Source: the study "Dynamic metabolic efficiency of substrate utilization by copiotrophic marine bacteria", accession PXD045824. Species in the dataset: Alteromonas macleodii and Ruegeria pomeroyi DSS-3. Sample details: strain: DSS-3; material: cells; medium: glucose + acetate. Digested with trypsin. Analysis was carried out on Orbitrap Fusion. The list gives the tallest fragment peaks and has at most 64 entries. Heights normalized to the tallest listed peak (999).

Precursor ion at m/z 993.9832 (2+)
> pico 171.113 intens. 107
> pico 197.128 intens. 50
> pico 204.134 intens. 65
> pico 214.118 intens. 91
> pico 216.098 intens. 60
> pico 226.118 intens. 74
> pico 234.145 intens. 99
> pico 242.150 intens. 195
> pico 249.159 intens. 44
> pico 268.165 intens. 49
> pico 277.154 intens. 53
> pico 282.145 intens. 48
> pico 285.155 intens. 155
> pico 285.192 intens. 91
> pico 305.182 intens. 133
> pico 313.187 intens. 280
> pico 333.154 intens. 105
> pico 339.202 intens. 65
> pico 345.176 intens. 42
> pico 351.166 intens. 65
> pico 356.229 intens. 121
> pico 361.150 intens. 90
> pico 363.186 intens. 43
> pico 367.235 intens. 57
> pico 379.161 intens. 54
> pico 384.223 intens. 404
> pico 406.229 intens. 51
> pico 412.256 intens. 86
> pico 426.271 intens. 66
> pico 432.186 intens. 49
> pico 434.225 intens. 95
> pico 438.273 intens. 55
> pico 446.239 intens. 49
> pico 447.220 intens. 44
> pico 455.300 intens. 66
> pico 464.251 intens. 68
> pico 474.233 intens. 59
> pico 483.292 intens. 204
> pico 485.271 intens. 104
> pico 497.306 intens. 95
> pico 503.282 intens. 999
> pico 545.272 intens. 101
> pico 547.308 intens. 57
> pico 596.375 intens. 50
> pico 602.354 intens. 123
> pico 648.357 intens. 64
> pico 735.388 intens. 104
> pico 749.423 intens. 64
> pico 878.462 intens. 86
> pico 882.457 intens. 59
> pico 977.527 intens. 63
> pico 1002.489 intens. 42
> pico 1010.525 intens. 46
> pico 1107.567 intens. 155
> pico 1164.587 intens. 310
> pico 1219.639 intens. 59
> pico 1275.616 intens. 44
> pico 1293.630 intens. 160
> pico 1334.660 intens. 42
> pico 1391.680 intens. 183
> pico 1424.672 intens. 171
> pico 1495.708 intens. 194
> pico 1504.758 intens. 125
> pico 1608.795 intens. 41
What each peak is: y2 +SK at 234.15 | y3 +E at 363.19 | y4 +A at 434.23 | y5 +L at 547.31 | y6 +T at 648.36 | y7 +S at 735.39 | y8 +F at 882.46 | y10 +PQ at 1107.57 | y11 +G at 1164.59 | y12 +E at 1293.63 | y13 +M at 1424.67 | y14 +A at 1495.71 | y15 +L at 1608.80 | b3 +GGT at 216.10 | b4 +Y at 379.16 | y3-H2O at 345.18 | y12-H2O at 1275.62 | b4-H2O at 361.15 | b5-H2O at 474.23 | b6-H2O at 545.27 | a4 at 351.17
Putative IDs:
1. GGTYLAMEGPQFSTLAESK [90%]
Modified residues: none; Error: +5.7 ppm; Share of listed intensity explained: 29%; Bond coverage: 14 of 18; Organism: Ruegeria pomeroyi; Residues whose order the peaks leave open: G1-T3, P10-Q11, S18-K19
Likely interfering peptide: AVAAAVLGDGNAVEFVPTTGK, charge 2, m/z 994.03; its peaks: b2 at 171.11 | y2 at 204.13 | b3 at 242.15 | y3 at 305.18 | b4 at 313.19 | b5 at 384.22 | y4 at 406.23 | b6 at 483.29 | y5 at 503.28 | b7 at 596.38 | y6 at 602.35 | y7 at 749.42 | y8 at 878.46 | y9 at 977.53 | b12 at 1010.53 | y12 at 1219.64 | y13 at 1334.66 | y14 at 1391.68 | y15 at 1504.76